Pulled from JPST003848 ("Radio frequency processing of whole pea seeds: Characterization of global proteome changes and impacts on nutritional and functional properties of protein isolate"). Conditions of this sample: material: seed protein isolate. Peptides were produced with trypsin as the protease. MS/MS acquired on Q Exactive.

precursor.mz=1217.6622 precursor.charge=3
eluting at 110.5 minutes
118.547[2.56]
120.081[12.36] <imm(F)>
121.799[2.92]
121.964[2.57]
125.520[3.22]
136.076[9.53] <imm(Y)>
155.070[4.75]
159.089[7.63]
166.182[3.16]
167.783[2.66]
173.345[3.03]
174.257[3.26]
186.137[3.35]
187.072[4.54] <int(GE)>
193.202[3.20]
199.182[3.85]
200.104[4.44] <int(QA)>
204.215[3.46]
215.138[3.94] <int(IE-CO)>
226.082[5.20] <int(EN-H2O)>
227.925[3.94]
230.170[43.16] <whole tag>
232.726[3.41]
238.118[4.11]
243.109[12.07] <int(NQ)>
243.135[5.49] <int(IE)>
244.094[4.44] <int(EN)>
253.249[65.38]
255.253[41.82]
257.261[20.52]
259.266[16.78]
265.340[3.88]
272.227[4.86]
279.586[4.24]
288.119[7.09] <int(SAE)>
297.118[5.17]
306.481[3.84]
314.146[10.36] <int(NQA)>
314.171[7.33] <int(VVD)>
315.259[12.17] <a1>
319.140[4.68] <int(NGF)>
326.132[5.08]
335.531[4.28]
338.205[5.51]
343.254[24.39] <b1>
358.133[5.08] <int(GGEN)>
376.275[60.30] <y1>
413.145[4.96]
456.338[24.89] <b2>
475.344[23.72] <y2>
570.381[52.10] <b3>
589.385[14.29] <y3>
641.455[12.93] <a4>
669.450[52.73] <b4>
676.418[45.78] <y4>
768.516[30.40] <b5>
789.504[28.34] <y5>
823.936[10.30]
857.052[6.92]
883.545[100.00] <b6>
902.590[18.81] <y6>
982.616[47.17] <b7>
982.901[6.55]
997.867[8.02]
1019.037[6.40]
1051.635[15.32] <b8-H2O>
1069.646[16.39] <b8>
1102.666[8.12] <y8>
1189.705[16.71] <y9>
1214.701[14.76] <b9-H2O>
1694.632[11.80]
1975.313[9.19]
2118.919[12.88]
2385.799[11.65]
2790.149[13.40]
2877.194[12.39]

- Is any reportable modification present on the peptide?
  Yes; a TMT 6/10/11-plex tag on the N-terminus and a TMT 6/10/11-plex tag on K30.

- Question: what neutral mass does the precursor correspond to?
  3649.965 Da, i.e. (m/z − 1.00728) × 3.

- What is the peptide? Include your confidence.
  [+229.1629]-ILNVVDVSYGGENGFNQAIELSAEILSNVK[+229.1629], firm